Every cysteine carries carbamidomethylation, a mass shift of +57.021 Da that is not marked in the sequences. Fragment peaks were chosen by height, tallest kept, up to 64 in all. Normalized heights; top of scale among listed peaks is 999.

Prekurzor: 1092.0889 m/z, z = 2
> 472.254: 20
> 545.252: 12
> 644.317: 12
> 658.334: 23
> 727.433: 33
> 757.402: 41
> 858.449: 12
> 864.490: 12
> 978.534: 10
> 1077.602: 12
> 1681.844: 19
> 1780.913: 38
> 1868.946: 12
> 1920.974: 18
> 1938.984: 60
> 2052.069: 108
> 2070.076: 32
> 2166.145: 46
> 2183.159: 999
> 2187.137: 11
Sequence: IPNFWVTTFVNHPQVSALL 0.99
Modifications: none | Chemical formula: C105H155N25O26 | Error: +2.6 ppm | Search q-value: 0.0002 | Order taken from the database: P2-F4, T8-F9, P13-Q14, S16-A17
Matched peaks:
> 472.254: 20 [b4]
> 545.252: 12 [int. PNFW]
> 644.317: 12 [int. PNFWV]
> 658.334: 23 [b5]
> 727.433: 33 [y7]
> 757.402: 41 [b6]
> 858.449: 12 [b7]
> 864.490: 12 [y8]
> 978.534: 10 [y9]
> 1077.602: 12 [y10]
> 1681.844: 19 [b14]
> 1780.913: 38 [b15]
> 1868.946: 12 [none]
> 1920.974: 18 [b17-H2O]
> 1938.984: 60 [b17]
> 2052.069: 108 [b18]
> 2070.076: 32 [y18]
> 2166.145: 46 [none]
> 2183.159: 999 [prec]
> 2187.137: 11 [none]

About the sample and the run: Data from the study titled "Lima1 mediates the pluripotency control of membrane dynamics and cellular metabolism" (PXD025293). The sample was obtained from Mus musculus. Recorded for this sample: treatment: proximity-dependent biotinylation of Lima1 interactors; extract: anti-biotin antibody enrichment of biotinylated peptides. Enzyme used for proteolysis: trypsin. Tandem mass spectra were obtained on timsTOF Pro. Fragments with a clear isotope pattern were recalculated as singly charged ions.